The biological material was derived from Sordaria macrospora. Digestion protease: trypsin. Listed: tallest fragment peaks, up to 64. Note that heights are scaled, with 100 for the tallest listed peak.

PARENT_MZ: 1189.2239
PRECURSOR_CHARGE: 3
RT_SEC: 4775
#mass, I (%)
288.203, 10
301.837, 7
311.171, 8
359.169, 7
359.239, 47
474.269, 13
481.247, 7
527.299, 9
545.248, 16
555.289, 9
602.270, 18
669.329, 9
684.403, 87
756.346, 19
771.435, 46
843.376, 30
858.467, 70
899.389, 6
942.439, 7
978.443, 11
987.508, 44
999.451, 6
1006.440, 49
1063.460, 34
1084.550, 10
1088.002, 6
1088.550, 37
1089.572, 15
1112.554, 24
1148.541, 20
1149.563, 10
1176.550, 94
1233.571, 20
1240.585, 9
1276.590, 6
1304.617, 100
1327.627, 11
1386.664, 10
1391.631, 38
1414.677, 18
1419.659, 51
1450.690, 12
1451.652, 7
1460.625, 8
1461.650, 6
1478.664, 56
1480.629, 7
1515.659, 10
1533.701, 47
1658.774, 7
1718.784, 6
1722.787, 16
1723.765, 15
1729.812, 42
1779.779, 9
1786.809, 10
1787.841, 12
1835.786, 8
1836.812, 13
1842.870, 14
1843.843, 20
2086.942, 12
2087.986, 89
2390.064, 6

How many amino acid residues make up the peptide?
Length: 35 residues.

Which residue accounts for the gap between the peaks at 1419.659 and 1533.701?
The gap comes to 114.042. The residue that fits is asparagine (N), residue mass 114.043.

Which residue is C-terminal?
R (arginine).

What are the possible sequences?
(+42.01)-AQM(+15.99)RGPGSYGIGASSPFGGPVNDDTTESSPLDAIR
Conf.: secure, 99%

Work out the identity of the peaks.
288.203 [y2], 311.171 [internal PVN], 359.169 [internal PFGG], 359.239 [y3], 474.269 [y4], 545.248 [b4], 555.289 [internal PFGGPV], 602.270 [b5], 684.403 [y6], 756.346 [b7], 771.435 [y7], 843.376 [b8], 858.467 [y8], 942.439 [b9-CH4SO], 978.443 [a9], 987.508 [y9], 1006.440 [b9], 1063.460 [b10], 1088.002 [y21²⁺], 1088.550 [y10], 1112.554 [b11-CH4SO], 1176.550 [b11], 1233.571 [b12], 1327.627 [b14-CH4SO], 1391.631 [b14], 1414.677 [b15-CH4SO], 1419.659 [y13], 1461.650 [b15-NH3], 1478.664 [b15], 1533.701 [y14], 1722.787 [b17], 1729.812 [y16], 1836.812 [b19], 2087.986 [y20]